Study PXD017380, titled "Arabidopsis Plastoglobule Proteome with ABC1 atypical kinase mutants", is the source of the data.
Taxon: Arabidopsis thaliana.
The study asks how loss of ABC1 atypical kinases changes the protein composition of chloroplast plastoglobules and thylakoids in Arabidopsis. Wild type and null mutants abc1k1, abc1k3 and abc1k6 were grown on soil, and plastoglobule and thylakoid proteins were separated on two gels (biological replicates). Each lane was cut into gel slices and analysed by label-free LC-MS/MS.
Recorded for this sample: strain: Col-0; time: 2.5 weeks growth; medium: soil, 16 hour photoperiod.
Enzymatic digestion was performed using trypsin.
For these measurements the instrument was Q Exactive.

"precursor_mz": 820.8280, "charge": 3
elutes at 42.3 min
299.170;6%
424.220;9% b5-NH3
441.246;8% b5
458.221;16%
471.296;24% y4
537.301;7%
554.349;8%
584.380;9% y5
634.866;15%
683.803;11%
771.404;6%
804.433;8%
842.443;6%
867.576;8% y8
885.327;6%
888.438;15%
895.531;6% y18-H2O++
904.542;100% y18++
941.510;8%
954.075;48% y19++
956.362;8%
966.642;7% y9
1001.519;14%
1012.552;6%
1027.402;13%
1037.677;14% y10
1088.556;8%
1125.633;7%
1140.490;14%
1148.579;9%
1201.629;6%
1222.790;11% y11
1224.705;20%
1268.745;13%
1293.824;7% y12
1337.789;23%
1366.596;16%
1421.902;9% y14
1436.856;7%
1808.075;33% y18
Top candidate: AAALNIVPTSTGAAK(cam)AVALVLPNLK
Probability: 40%